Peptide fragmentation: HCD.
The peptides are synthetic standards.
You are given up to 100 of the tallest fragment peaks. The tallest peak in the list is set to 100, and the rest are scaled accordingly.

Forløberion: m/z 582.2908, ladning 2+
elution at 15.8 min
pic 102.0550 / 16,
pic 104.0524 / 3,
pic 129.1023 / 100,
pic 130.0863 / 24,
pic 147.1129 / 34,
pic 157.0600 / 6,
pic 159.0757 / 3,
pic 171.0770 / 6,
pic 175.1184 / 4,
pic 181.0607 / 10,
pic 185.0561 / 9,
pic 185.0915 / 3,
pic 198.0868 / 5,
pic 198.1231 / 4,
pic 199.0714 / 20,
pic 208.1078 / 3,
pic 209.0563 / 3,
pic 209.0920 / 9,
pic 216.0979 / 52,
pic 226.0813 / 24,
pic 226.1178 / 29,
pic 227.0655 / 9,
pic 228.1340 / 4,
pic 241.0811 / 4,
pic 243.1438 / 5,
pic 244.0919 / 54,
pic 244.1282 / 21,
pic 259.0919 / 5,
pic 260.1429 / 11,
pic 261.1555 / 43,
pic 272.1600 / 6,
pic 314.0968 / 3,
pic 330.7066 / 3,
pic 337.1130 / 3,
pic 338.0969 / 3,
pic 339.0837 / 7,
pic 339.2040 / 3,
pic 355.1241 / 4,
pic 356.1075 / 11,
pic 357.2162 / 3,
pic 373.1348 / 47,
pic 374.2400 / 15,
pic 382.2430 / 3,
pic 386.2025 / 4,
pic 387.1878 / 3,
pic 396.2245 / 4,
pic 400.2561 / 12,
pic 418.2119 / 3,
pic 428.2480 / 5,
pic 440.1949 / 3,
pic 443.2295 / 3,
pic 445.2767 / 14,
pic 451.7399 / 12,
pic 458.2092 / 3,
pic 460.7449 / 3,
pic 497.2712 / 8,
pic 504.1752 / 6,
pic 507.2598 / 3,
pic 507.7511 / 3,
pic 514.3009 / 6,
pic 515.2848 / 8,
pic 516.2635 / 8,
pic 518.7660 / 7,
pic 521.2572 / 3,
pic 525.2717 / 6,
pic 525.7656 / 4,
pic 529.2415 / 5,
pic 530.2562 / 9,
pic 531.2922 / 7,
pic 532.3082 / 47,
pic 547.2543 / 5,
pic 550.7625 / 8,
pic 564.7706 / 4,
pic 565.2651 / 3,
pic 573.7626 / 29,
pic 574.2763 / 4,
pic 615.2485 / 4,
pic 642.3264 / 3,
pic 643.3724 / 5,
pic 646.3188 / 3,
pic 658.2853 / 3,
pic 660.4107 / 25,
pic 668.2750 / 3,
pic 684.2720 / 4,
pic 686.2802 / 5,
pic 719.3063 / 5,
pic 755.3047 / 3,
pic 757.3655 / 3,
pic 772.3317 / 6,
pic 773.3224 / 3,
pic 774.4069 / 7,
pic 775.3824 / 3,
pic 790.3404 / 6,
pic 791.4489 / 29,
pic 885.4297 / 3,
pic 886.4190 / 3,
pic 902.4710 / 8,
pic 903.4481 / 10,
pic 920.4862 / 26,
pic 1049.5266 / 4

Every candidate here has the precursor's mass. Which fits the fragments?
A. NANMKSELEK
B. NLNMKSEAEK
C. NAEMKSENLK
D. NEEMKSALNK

Selected: D, NEEMKSALNK.

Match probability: 99%
Peak assignments:
  147.1129 y1
  261.1555 y2
  374.2400 y3
  445.2767 y4
  532.3082 y5
  660.4107 y6
  330.7066 y6++
  791.4489 y7
  396.2245 y7++
  920.4862 y8
  460.7449 y8++
  1049.5266 y9
  525.2717 y9++
  244.0919 b2
  373.1348 b3
  504.1752 b4
  719.3063 b6
  790.3404 b7
  129.1023 y1-H2O
  130.0863 y1-NH3
  243.1438 y2-H2O
  244.1282 y2-NH3
  357.2162 y3-NH3
  428.2480 y4-NH3
  514.3009 y5-H2O
  515.2848 y5-NH3
  643.3724 y6-NH3
  902.4710 y8-H2O
  451.7399 y8-H2O++
  516.2635 y9-H2O++
  226.0813 b2-H2O
  227.0655 b2-NH3
  355.1241 b3-H2O
  356.1075 b3-NH3
  615.2485 b5-NH3
  772.3317 b7-H2O
  216.0979 a2
  159.0757 internal-SA
  228.1340 internal-LN
  241.0811 internal-EE-H2O
  259.0919 internal-EE
  260.1429 internal-MK
  272.1600 internal-SAL
  386.2025 internal-SALN
  400.2561 internal-KSAL
  418.2119 internal-MKSA
  102.0550 E immonium
  104.0524 M immonium